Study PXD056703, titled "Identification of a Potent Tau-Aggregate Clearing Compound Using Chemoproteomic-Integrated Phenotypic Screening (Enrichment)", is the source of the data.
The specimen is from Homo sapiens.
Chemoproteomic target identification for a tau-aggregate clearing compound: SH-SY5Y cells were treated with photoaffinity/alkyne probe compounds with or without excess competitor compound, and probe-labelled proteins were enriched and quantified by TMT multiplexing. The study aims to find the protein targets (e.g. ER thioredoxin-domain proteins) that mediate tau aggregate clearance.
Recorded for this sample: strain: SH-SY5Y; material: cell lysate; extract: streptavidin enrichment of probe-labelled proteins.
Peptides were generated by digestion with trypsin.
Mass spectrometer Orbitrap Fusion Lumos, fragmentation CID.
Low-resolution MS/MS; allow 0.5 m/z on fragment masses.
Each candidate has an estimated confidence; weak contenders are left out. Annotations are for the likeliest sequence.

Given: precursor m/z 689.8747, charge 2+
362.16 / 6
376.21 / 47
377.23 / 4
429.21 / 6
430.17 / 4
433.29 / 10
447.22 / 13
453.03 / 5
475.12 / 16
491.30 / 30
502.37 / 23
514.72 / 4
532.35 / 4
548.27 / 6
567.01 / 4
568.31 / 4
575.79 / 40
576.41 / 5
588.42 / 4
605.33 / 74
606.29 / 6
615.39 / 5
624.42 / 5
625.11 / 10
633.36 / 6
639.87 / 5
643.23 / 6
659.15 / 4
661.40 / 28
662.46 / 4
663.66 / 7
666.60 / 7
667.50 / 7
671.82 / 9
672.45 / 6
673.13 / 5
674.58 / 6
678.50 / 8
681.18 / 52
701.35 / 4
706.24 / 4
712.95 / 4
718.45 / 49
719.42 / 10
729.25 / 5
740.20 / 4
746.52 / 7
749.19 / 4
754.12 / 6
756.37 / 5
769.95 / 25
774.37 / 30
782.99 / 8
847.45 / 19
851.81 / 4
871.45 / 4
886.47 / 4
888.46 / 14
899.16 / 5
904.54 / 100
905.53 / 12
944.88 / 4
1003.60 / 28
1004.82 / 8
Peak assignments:
y(2): 491.30
y(3): 605.33
y(4): 718.45
y(5): 847.45
y(6): 904.54
y(7): 1003.60
y(7)^2: 502.37
y(8)^2: 575.79
b(5): 532.35
b(6): 661.40
b(7): 774.37
b(8): 888.46
y(3)-NH3: 588.42
y(6)-H2O: 886.47
b(6)-H2O: 643.23
b(7)-H2O: 756.37
b(8)-NH3: 871.45
a(4): 447.22
b(3) or y(1): 376.21
precursor-H2O^2: 681.18
y(3) M+1: 606.29
b(6) M+1: 662.46
y(4) M+1: 719.42
y(6) M+1: 905.53
Possible peptides:
  IDFVGELNDK(+229.16)	99%
Elemental formula: C59[13C]4H100N13[15N]O20 | Theoretical neutral mass: 1377.7343 Da | Precursor error: +0.4 ppm | Bonds covered: 7 of 9